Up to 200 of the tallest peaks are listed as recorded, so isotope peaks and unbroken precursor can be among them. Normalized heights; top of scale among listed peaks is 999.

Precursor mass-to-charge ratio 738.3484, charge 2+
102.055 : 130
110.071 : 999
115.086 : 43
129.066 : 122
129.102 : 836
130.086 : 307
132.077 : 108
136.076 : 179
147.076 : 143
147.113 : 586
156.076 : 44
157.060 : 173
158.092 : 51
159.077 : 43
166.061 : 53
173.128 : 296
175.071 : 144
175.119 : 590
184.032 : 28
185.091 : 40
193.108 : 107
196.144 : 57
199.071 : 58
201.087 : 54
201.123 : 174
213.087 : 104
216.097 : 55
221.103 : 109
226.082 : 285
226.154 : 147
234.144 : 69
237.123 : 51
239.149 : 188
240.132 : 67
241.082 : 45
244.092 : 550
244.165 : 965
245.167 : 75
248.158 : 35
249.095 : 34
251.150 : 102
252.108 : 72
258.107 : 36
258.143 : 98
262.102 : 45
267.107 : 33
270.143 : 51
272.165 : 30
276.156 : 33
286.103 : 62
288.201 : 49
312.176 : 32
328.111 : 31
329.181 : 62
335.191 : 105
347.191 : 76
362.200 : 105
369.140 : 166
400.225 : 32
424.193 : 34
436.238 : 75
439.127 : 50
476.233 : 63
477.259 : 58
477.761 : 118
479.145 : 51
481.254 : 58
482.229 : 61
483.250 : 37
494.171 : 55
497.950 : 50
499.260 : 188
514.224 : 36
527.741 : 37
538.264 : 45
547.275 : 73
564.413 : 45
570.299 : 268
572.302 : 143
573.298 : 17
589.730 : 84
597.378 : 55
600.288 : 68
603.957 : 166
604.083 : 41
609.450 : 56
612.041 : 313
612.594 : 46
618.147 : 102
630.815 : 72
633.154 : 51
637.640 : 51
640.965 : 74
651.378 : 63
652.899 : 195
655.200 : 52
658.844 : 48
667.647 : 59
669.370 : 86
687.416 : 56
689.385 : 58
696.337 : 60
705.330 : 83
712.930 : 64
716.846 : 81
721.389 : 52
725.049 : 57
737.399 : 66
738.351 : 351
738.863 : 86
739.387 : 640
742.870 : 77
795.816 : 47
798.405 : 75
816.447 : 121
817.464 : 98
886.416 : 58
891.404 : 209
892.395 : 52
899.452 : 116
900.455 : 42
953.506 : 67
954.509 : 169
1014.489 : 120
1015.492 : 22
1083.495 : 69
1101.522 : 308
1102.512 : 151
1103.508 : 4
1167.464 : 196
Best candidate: SSSLSDTEVAHNTK
P(correct): 0.99
Modified residues: none; Chemical formula: C59H98N18O26; Mass error: -5.2 ppm; Matched intensity: 36%; Protein match: Uncharacterized protein (G4VBI8); Residues whose order the peaks leave open: none
Matched peaks: 102.055 imm. E, 110.071 imm. H, 129.102 y1-H2O, 130.086 y1-NH3, 147.076 a2, 147.113 y1, 157.060 b2-H2O, 175.071 b2, 244.092 b3-H2O, 248.158 y2, 262.102 b3, 362.200 y3, 424.193 AHNT internal, 481.254 y4-H2O, 482.229 y4-NH3, 499.260 y4, 570.299 y5, 669.370 y6, 738.351 precursor 2+, 798.405 y7, 899.452 y8, 900.455 y8 iso1, 1014.489 y9, 1015.492 y9 iso1, 1083.495 y10-H2O, 1101.522 y10

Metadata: Organism: Schistosoma mansoni. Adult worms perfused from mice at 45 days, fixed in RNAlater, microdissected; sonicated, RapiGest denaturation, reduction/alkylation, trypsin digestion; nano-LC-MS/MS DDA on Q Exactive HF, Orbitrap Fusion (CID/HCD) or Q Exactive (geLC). Sample conditions: material: male posterior third (back end); time: adult, 45 days after mouse infection; sex: male. Peptides were produced with trypsin as the protease.